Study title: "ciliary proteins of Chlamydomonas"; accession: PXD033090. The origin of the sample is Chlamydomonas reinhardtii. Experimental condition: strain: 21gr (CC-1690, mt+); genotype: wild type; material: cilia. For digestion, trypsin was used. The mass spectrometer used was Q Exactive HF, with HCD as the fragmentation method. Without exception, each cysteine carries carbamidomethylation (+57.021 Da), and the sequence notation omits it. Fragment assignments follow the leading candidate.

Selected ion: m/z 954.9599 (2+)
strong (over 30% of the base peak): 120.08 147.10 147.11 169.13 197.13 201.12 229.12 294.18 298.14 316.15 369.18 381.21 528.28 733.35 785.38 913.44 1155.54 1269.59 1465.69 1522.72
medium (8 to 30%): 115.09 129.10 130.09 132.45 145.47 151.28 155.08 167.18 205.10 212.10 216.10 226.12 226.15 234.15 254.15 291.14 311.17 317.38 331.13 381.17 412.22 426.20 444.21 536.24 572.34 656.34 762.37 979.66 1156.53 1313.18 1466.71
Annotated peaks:
- 147.11: y1
- 294.18: y2
- 381.21: y3
- 528.28: y4
- 656.34: y5
- 785.38: y6
- 913.44: y7
- 1155.54: y9
- 1269.59: y10
- 1465.69: y12
- 733.35: y12++
- 1522.72: y13
- 229.12: b2
- 316.15: b3
- 444.21: b5
- 129.10: y1-H2O
- 130.09: y1-NH3
- 298.14: b3-H2O
- 369.18: b4-H2O
- 426.20: b5-H2O
- 201.12: a2
- 155.08: int. GP
- 169.13: int. PV-CO
- 197.13: int. PV
- 216.10: int. SAG
- 226.12: int. AGP
- 254.15: int. GPV
- 311.17: int. PVN
- 120.08: immonium F
Sequences that fit:
#1 DLSAGPVNNQQEQFSFK, 99%
Chemical formula: C83H125N23O29 | Calculated monoisotopic mass: 1907.9014 Da | Matched intensity: 73% | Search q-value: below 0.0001 | Neutral mass: 1907.905 Da | Order not fixed by the main ion series: D1-L2, P6-V7, N9-Q10